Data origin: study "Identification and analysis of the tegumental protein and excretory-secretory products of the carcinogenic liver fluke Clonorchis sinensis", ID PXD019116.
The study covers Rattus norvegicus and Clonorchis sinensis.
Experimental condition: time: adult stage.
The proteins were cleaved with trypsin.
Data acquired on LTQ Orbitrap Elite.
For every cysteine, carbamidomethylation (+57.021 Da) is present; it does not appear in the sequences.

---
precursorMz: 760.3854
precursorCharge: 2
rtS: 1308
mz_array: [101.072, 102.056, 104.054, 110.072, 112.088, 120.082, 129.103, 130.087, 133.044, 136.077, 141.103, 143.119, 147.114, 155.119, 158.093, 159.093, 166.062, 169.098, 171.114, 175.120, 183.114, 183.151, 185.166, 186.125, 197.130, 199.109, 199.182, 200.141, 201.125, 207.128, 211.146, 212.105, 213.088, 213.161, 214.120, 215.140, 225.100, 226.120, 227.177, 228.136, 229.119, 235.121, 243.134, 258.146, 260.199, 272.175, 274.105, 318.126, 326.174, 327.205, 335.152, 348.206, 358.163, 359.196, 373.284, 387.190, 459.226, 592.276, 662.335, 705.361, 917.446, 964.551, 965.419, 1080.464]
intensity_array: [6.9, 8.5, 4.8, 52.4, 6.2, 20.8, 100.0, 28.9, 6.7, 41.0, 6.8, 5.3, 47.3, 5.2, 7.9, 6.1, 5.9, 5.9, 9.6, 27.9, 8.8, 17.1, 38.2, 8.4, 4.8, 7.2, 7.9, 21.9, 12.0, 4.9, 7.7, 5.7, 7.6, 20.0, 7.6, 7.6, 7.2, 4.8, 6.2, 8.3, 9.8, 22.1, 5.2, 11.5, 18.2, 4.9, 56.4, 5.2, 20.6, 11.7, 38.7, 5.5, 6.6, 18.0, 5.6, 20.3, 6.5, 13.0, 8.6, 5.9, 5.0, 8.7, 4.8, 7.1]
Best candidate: LVNIDSTDIVDCR
Reliability: 99%
Mods: only the fixed ones; Formula: C62H106N18O24S; Mass error: +14.1 ppm; Matched intensity: 19%; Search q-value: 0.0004; Neutral mass: 1518.756 Da; Stretches of unproven order: L1-V2, D5-D8, I9-D11
Annotated peaks:
335.152 → y(2)
185.166 → a(2)
175.120 → y(1)
213.161 → b(2)
327.205 → b(3)
662.335 → y(5)
158.093 → y(1)-NH3
1080.464 → y(9)
133.044 → imm C(cam)
112.088 → imm R-NH3
318.126 → y(2)-NH3